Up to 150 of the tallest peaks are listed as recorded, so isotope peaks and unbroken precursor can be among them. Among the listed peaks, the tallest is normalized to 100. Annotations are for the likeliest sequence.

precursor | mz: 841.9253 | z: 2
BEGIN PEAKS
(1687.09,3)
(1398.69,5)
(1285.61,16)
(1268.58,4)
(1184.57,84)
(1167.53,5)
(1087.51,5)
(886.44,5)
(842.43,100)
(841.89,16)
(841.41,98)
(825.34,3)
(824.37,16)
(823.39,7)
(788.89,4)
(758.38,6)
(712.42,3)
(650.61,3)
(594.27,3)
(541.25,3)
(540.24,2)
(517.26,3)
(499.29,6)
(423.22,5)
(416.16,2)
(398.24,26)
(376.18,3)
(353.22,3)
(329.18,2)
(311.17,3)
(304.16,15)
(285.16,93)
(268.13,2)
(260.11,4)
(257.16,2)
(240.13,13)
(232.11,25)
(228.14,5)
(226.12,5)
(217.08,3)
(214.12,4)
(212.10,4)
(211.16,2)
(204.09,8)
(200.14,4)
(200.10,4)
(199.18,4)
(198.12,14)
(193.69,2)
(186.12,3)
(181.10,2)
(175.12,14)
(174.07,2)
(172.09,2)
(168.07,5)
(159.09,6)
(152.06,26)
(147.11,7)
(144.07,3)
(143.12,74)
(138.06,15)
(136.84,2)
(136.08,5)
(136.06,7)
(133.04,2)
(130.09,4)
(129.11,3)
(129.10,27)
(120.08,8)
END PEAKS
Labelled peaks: 147.11: y1; 758.38: y8; 886.44: y10; 1087.51: y12; 1184.57: y13; 1285.61: y14; 1398.69: y15; 285.16: b2; 398.24: b3; 499.29: b4; 129.10: y1-18; 130.09: y1-17; 1268.58: y14-17; 268.13: b2-17; 143.12: a1; 257.16: a2; 200.14: NI-28 internal; 212.10: PN internal; 226.12: AGP internal; 228.14: NI internal; 329.18: NIT internal
ID: (cam)-LNITPNSGATGNNAGPK
Reliability: about even
Other possibilities: none close
Precursor neutral mass: 1681.836 Da

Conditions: The sample analysed here came from Mus musculus. Experimental condition: strain: NOD; material: pancreatic islets. Protein cleavage by trypsin. The measurements were made on timsTOF. Fragment peaks have been charge-reduced to 1+ wherever their charge could be determined.